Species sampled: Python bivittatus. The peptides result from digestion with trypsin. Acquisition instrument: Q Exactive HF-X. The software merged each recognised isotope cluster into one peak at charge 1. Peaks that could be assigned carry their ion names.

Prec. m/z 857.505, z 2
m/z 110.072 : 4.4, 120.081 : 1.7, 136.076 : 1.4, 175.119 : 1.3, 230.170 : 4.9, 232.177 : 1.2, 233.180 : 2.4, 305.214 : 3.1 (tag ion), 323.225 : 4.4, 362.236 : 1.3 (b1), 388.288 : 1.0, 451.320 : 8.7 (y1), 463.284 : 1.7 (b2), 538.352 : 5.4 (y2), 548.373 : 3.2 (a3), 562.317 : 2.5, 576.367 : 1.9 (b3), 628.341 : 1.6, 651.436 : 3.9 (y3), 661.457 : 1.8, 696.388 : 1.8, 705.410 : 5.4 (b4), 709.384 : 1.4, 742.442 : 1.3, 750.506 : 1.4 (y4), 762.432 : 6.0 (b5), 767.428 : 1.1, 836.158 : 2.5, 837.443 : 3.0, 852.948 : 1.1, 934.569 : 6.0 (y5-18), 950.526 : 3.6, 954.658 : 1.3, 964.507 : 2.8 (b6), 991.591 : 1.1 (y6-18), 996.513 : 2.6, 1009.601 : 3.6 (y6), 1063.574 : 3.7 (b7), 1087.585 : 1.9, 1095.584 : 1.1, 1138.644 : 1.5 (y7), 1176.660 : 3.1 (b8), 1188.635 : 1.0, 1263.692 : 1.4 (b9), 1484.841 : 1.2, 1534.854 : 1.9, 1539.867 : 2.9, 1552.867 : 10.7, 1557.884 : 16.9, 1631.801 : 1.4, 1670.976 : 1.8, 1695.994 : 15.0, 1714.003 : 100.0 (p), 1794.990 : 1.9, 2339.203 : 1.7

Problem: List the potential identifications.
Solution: [+304.2071]-GTLEGW[+15.9949]VLSK[+304.2071], probability 90%

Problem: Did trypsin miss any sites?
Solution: Zero.